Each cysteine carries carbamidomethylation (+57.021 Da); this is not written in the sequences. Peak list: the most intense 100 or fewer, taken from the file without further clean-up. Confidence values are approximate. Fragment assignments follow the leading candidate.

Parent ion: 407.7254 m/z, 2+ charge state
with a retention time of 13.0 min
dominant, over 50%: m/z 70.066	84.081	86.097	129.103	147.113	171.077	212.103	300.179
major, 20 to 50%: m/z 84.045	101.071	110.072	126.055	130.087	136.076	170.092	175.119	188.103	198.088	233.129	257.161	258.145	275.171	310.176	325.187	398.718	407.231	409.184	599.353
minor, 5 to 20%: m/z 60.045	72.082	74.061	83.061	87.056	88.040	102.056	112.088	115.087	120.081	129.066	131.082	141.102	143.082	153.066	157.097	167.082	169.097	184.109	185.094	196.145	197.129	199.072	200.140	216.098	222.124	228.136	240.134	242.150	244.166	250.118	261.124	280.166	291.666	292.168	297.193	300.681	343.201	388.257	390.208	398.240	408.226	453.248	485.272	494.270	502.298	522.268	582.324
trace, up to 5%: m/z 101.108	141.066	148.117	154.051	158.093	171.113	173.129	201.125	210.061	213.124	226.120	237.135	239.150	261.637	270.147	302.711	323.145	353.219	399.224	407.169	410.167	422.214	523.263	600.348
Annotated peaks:
- 147.11: y1 +K
- 275.17: y2 +Q
- 388.26: y3 +I
- 502.30: y4 +N
- 599.35: y5 +P
- 300.18: y5++
- 216.10: b2 +QS
- 129.10: y1-H2O
- 130.09: y1-NH3
- 257.16: y2-H2O
- 258.15: y2-NH3
- 485.27: y4-NH3
- 582.32: y5-NH3
- 291.67: y5-NH3++
- 198.09: b2-H2O
- 199.07: b2-NH3
- 410.17: b4-NH3
- 522.27: b5-H2O
- 101.07: a1
- 188.10: a2
- 398.72: p-H2O++
- 157.10: internal SP-CO
- 167.08: internal SP-H2O
- 184.11: internal PN-CO
- 185.09: internal SP
- 200.14: internal NI-CO
- 212.10: internal PN
- 228.14: internal NI
- 242.15: internal IQ
- 325.19: internal PNI
- 453.25: internal PNIQ
- 60.05: S immonium
- 70.07: P immonium
- 84.05: Q-NH3 immonium
- 84.08: K-NH3 immonium
- 86.10: L/I immonium
- 87.06: N immonium
- 101.11: K immonium
- 148.12: y1 13C
- 292.17: y5-NH3++ 13C
- 300.68: y5++ 13C
Best hit: QSPNIQK (99%)
Modifications: none
Formula: C34H59N11O12
Monoisotopic mass: 813.4345 Da
Mass error: +2.2 ppm
Intensity explained: 62%
Bonds covered: 5 of 6
Source protein: 4-coumarate--CoA ligase (acs-14, Q19339)
Residues: 138-144
Taxon: Caenorhabditis elegans
Precursor neutral mass: 813.436 Da
Residues the ladder does not order: Q1-S2

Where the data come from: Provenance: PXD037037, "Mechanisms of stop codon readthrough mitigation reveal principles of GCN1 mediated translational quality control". The study's record names Caenorhabditis elegans and Homo sapiens. The study examines how metazoan cells clear proteins made by stop codon readthrough into the 3′UTR, involving the BAG6 chaperone complex and the ribosome collision sensor GCN1. Proteomics covers affinity pull-downs (GFP-Trap interactome and mRNA pull-down of a YFP reporter) from C. elegans and samples from human HEK293 cells. Digestion of the proteins employed trypsin. The spectra come from Q Exactive HF, and fragmentation was by HCD.